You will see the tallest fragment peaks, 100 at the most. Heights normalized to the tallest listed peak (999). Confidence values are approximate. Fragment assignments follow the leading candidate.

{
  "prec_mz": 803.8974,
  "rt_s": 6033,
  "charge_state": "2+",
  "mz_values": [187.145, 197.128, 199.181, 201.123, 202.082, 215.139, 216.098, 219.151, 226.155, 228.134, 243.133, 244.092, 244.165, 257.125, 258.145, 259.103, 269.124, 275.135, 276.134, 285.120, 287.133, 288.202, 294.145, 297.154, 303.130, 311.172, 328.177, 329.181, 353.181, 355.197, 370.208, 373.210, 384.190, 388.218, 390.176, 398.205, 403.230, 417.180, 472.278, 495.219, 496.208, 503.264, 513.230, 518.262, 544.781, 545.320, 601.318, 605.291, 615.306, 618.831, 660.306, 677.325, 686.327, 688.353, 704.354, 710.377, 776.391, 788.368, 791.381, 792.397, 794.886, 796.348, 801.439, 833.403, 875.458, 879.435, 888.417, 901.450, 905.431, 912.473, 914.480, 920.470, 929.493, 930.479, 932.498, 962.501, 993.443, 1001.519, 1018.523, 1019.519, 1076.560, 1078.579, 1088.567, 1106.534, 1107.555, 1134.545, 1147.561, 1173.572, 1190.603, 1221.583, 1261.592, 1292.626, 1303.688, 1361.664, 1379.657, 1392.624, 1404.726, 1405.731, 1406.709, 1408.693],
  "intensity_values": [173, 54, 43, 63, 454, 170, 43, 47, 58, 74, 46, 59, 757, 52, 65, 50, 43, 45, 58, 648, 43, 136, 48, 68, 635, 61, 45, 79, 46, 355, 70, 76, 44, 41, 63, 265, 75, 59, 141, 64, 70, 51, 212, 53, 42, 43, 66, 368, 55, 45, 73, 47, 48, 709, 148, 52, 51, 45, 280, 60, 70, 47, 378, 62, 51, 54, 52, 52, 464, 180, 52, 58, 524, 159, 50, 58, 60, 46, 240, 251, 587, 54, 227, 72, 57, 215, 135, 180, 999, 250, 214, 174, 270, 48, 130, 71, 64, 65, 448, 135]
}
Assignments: y(2) +PK 244.165 | y(3) +E 373.210 | y(4) +V 472.278 | y(5) +E 601.318 | y(6) +S 688.353 | y(7) +I 801.439 | y(8) +Q 929.493 | y(9) +F 1076.560 | y(10) +N 1190.603 | y(11) +L 1303.688 | y(12) +T 1404.726 | b(2) +SN 202.082 | b(3) +T 303.130 | b(6) +LNF 677.325 | b(10) 1134.545 | y(2)-H2O 226.155 | y(3)-H2O 355.197 | y(8)-NH3 912.473 | y(10)-NH3 1173.572 | b(3)-H2O 285.120 | b(4)-H2O 398.205 | b(5)-NH3 513.230 | b(6)-NH3 660.306 | b(8)-NH3 901.450 | a(3) 275.135 | precursor-NH3++ 794.886 | int TL-CO 187.145 | int TL-H2O 197.128 | int IS 201.123 | int TL 215.139 | int NT 216.098 | int LN 228.134 | int FQ 276.134 | int NTL-H2O 311.172 | int NTL 329.181 | int NFQ 390.176 | int LNFQ 503.264 | y(12) isotope 1405.731
First choice: SNTLNFQISEVEPK with an M+1 precursor
P(correct): 0.90
Matched intensity: 59%
Residues the ladder does not order: S1-N2, P13-K14

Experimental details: This sample is of Homo sapiens origin. The sample: run type: fraction series; material: cell lysate tryptic digest; method: 2D SCX-RP UHPLC-MS/MS, long gradients; fraction: SCX 10 mM salt step. Precursor fragmentation: HCD.